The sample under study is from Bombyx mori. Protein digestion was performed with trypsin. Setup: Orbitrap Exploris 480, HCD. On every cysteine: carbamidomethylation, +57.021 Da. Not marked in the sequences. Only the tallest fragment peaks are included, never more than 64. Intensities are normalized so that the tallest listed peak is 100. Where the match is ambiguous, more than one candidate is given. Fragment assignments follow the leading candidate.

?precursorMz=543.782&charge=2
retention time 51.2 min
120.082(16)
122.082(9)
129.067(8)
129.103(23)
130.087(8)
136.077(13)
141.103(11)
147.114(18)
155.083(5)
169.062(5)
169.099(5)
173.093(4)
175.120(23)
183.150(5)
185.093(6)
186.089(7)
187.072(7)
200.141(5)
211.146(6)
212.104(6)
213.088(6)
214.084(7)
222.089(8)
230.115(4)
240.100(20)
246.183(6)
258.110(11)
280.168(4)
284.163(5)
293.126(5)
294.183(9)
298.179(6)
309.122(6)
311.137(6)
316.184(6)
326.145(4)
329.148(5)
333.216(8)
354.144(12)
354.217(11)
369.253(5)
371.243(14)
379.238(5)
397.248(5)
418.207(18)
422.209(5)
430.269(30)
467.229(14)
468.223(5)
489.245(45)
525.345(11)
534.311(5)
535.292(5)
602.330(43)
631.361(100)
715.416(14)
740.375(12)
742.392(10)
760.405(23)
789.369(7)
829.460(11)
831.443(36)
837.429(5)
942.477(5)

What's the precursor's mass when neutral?
The neutral mass is 1085.549 Da, from (m/z − 1.00728) × 2.

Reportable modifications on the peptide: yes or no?
No, there is none to report.

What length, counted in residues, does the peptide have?
Length: 11 residues.

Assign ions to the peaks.
175.120 → y1
418.207 → y4
489.245 → y5
602.330 → y6
715.416 → y7
829.460 → y8
187.072 → b2
258.110 → b3
169.062 → b2-H2O
240.100 → b3-H2O
354.144 → b4-H2O
467.229 → b5-H2O
230.115 → a3
186.089 → int AGG

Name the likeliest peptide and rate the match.
EGANLLAGGER
Chance of being right: 99%